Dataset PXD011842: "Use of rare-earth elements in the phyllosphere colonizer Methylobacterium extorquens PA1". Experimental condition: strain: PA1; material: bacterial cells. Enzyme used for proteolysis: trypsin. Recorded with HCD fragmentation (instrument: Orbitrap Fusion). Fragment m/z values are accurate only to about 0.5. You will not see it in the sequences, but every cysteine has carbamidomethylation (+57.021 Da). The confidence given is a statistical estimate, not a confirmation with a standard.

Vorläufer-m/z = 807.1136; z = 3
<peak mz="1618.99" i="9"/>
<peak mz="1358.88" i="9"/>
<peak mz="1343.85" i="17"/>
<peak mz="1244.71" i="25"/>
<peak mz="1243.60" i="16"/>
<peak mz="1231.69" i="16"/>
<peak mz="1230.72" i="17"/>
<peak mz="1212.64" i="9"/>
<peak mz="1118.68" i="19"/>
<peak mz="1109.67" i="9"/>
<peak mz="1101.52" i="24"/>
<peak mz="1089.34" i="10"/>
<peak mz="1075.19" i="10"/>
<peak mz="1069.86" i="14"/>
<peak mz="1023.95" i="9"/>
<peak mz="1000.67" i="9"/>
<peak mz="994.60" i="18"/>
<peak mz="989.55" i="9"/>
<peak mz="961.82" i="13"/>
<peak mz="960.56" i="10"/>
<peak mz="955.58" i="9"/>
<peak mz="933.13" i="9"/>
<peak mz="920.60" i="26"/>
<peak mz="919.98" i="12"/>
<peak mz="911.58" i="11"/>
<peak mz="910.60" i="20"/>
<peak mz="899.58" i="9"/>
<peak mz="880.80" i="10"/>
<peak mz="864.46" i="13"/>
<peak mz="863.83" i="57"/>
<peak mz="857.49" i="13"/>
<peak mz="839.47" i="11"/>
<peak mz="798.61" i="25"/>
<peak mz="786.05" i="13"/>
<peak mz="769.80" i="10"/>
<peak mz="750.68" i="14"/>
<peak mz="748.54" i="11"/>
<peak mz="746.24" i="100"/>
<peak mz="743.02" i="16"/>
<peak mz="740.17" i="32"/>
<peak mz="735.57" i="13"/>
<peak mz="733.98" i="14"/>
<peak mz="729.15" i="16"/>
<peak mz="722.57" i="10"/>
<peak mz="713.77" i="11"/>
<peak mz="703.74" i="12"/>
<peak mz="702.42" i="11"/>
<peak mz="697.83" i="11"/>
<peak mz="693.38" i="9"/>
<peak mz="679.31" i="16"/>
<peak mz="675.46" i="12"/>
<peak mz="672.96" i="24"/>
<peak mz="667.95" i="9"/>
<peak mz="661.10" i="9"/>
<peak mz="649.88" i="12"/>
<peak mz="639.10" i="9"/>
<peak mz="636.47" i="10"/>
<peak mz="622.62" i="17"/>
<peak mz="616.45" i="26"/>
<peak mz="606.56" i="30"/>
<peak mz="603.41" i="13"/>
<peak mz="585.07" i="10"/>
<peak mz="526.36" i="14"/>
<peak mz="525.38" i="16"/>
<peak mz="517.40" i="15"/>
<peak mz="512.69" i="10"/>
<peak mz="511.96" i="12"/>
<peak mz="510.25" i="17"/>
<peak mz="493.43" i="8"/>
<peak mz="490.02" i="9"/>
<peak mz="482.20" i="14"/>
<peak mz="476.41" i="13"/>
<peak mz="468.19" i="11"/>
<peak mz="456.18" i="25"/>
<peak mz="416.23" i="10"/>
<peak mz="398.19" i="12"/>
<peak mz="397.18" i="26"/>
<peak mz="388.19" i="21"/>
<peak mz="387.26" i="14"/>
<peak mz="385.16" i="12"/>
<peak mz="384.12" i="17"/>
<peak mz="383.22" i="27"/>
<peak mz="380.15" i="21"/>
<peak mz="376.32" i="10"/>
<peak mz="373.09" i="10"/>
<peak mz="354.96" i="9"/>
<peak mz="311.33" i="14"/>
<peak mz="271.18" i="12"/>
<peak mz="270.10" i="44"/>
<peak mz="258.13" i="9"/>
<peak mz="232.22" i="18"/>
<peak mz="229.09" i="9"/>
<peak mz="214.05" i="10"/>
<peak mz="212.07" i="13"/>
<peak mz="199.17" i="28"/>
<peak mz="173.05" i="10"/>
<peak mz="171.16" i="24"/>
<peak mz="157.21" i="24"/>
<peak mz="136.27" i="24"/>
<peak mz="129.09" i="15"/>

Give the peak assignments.
136.27 immonium Y, 157.21 a(2) or y(1)-H2O, 232.22 y(2), 388.19 y(4), 510.25 b(5), 525.38 y(5), 622.62 y(12)^2, 740.17 y(21)-H2O^3 or y(21)-NH3^3, 743.02 y(14)^2, 839.47 y(8), 863.83 y(16)^2, 910.60 y(9), 911.58 y(9)+i, 919.98 y(17)^2, 955.58 y(18)^2, 1069.86 y(20)^2, 1243.60 y(12)

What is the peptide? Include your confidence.
AIPNNAILQQLGYLANSLHGVGR
Probability: 99%

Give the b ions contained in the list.
b5.